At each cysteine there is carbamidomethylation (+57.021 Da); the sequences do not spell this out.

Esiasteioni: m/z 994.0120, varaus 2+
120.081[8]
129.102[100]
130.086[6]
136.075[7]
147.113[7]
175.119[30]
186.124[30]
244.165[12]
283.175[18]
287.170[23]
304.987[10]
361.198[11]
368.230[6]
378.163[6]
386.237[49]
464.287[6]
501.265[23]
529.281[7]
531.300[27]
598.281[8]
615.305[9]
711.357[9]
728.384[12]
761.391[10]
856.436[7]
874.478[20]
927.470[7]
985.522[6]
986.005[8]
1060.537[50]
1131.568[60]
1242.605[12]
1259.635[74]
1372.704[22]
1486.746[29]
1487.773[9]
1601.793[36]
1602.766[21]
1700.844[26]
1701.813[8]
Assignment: TGKVDNIQAGELTEGIWR
Match probability: 99%
Mass error: -3.8 ppm | Share of listed intensity explained: 72% | Bonds covered: 12 of 17
Peak identities: y1 175.119, y2 361.198, y4 531.300, y6 761.391, y7 874.478, y9 1060.537, y10 1131.568, y11 1259.635, y12 1372.704, y13 1486.746, y14 1601.793, y15 1700.844, b3 287.170, b4 386.237, b5 501.265, b6 615.305, b7 728.384, b8 856.436, b9 927.470, y11-NH3 1242.605, b4-H2O 368.230, b6-NH3 598.281, b7-NH3 711.357, p-NH3++ 985.522, internal GK 186.124

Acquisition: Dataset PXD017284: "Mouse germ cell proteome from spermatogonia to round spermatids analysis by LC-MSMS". This one is from Mus musculus. Recorded for this sample: material: male germ cells; fraction: fraction 2. Proteins were cut into peptides with trypsin. Instrument = Q Exactive HF; fragmentation = HCD.